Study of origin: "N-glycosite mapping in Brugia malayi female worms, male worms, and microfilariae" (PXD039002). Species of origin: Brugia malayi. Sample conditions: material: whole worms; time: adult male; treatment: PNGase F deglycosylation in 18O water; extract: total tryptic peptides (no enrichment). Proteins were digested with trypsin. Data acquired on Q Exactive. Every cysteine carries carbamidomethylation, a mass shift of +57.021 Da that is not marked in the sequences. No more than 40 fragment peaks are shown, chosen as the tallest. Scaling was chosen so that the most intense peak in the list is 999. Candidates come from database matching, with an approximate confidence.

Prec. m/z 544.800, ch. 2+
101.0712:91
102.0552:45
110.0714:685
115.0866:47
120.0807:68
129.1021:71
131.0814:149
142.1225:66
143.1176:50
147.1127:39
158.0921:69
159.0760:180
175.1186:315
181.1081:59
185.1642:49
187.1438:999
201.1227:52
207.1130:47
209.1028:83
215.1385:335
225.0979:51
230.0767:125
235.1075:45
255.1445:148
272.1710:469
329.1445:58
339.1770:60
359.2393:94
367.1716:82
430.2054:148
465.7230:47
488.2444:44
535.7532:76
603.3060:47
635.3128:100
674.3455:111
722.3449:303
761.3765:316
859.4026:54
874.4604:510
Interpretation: TILSAEDIAR
Confidence: 0.99
Alternatives: none close
Molecular formula: C46H81N13O17
Theoretical neutral mass: 1087.5873 Da
Share of listed intensity explained: 45%
Backbone bonds with an ion: 6 of 9
Neutral mass: 1087.585 Da
Residues the ladder does not order: T1-I2, E6-D7, I8-A9
Assigned peaks:
187.1438,a2
874.4604,y8
215.1385,b2
761.3765,y7
175.1186,y1
674.3455,y6
359.2393,y3
158.0921,y1-17
201.1227,int LS
603.3060,y5
102.0552,Imm-E
Likely interfering peptide: SAAHSFSEPR (2+, m/z 544.76): b2 159.0760, y2 272.1710, b4 367.1716, y4 488.2444, y5 635.3128, y6 722.3449, y7 859.4026